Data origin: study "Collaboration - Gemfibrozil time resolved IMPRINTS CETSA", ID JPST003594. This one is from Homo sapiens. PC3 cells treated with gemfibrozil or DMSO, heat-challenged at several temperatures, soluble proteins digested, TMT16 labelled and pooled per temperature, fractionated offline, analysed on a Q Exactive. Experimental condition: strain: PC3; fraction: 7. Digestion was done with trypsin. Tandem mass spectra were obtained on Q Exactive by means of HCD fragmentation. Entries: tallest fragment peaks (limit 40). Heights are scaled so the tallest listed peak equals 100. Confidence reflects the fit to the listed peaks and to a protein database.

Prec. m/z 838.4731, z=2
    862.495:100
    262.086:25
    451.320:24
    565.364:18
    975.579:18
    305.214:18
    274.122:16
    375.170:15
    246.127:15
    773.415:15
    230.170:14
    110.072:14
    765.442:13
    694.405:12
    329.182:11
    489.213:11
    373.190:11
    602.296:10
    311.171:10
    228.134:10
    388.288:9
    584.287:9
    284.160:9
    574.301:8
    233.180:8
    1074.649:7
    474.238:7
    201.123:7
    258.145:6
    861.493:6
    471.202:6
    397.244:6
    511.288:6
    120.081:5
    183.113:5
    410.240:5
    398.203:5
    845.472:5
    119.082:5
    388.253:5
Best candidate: AGVTC[Carbamidomethyl]IVLPAENK[TMTpro]
Assignment confidence: almost certain
Chemical formula: C67[13C]7H127N17[15N]2O22S; Precursor error: +1.0 ppm; Cleavages seen: 10 of 12; Organism: Homo sapiens; Residues the ladder does not order: A1-V3
Peak labels:
    862.495:100 = y5
    262.086:25 = internal TC[Carbamidomethyl]
    451.320:24 = y1
    565.364:18 = y2
    975.579:18 = y6
    305.214:18 = cleaved tag
    274.122:16 = internal C[Carbamidomethyl]I
    375.170:15 = internal TC[Carbamidomethyl]I
    246.127:15 = internal C[Carbamidomethyl]I-28
    773.415:15 = unassigned
    230.170:14 = unassigned
    110.072:14 = unassigned
    765.442:13 = y4
    694.405:12 = y3
    329.182:11 = b4
    489.213:11 = b5
    373.190:11 = internal C[Carbamidomethyl]IV
    602.296:10 = b6
    311.171:10 = b4-18
    228.134:10 = b3
    388.288:9 = unassigned
    584.287:9 = b6-18
    284.160:9 = unassigned
    574.301:8 = a6
    233.180:8 = unassigned
    1074.649:7 = y7
    474.238:7 = internal VTC[Carbamidomethyl]I
    201.123:7 = internal VT
    258.145:6 = internal GVT
    861.493:6 = unassigned
    471.202:6 = b5-18
    397.244:6 = unassigned
    511.288:6 = unassigned
    120.081:5 = unassigned
    183.113:5 = internal VT-18
    410.240:5 = unassigned
    398.203:5 = unassigned
    845.472:5 = y5-17
    119.082:5 = unassigned
    388.253:5 = unassigned